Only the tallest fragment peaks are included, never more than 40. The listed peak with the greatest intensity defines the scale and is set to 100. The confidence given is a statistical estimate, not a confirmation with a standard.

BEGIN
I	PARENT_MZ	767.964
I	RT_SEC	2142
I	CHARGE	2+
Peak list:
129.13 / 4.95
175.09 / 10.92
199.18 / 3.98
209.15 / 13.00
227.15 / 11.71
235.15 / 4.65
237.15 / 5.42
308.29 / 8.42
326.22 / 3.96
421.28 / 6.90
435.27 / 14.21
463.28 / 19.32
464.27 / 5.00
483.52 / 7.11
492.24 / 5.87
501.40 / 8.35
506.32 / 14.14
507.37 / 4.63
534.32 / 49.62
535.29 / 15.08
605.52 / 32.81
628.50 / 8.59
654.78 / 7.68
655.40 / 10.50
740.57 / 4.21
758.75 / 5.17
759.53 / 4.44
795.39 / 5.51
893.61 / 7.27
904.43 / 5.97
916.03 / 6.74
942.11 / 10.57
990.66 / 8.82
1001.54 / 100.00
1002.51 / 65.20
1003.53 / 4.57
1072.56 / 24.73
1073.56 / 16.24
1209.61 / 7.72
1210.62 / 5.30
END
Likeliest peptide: ILVHAPHPPLSVVR
Est. probability: 90%
PTMs: none; Explained intensity: 80%; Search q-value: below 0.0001; Protein match: Ras GTPase-activating-like protein IQGAP3 (IQGAP3, Q86VI3); Neutral mass: 1533.913 Da
Peak annotations: [(175.09, "y1"), (904.43, "y8"), (1001.54, "y9"), (501.40, "y9^2+"), (1072.56, "y10"), (1209.61, "y11"), (605.52, "y11^2+"), (654.78, "y12^2+"), (227.15, "b2"), (326.22, "b3"), (463.28, "b4"), (534.32, "b5"), (492.24, "y9-H2O^2+"), (209.15, "b2-H2O"), (308.29, "b3-H2O"), (199.18, "a2"), (435.27, "a4"), (506.32, "a5"), (464.27, "b4 iso1"), (535.29, "b5 iso1"), (1002.51, "y9 iso1"), (1073.56, "y10 iso1"), (1210.62, "y11 iso1")]

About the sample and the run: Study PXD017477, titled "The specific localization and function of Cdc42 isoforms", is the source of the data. The sample originates from Homo sapiens. The study asks whether the two splice isoforms of CDC42, the ubiquitous (CDC42u) and the brain isoform (CDC42b), bind different partners. GFP-tagged constitutively active forms of each isoform, and a GFP-only control, were expressed in HEK cells and pulled down with GFP-Trap beads. Co-precipitated proteins were identified by LC-MS/MS with 4 replicates per condition. Proteins were subjected to digestion with trypsin. The mass spectrometer used was Orbitrap Fusion, with HCD as the fragmentation method. Fragments were measured at unit resolution, so match them within 0.5 m/z.